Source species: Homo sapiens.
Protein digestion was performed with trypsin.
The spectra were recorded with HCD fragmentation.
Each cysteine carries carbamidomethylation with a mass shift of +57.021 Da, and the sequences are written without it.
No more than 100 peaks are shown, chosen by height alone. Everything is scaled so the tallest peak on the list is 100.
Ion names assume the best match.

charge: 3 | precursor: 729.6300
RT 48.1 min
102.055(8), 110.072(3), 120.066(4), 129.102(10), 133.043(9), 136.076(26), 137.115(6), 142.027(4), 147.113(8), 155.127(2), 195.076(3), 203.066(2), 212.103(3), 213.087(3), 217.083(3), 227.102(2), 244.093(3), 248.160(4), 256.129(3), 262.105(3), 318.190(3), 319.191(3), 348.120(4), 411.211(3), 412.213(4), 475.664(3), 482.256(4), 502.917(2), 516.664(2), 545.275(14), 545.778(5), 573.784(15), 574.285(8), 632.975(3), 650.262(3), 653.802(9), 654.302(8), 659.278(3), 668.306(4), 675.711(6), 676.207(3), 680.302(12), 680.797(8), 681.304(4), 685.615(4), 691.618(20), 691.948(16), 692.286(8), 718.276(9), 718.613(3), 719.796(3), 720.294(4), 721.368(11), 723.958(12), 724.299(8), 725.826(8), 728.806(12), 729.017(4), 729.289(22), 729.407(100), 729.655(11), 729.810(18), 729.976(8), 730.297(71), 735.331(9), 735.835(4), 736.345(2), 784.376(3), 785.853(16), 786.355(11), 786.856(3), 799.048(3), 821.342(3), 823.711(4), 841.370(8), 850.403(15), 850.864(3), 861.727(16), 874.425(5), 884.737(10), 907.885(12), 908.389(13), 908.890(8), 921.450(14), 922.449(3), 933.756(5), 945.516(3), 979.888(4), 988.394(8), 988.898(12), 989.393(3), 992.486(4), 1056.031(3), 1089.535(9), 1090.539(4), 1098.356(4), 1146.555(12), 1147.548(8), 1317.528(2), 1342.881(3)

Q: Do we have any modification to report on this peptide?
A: Yes, specifically deamidation on N1.

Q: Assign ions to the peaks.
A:
102.055	Imm-E
129.102	y1-H2O
133.043	Imm-C(cam)
136.076	Imm-Y
147.113	y1
195.076	b2-H2O
213.087	b2
217.083	ES internal
248.160	y2
545.275	y10++
545.778	y10++ 13C
573.784	y11++
574.285	y11++ 13C
653.802	y12++
654.302	y12++ 13C
721.368	y6
723.958	precursor-NH3+++
724.299	precursor-NH3+++ 13C
735.331	y13++
735.835	y13++ 13C
785.853	y14++
786.355	y14++ 13C
786.856	y14++ 13C2
841.370	y15-H2O++
850.403	y7
907.885	y16++
908.389	y16++ 13C
908.890	y16++ 13C2
921.450	y8
922.449	y8 13C
992.486	y9
1089.535	y10
1090.539	y10 13C
1098.356	b9
1146.555	y11
1147.548	y11 13C

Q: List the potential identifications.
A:
1. N(deam)PCDETYCGPAAESEKETK, 0.85

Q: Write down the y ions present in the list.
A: y1, y2, y6, y7, y8, y9, y10, y11, y12, y13, y14 and y16.

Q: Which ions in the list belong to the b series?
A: b2 and b9.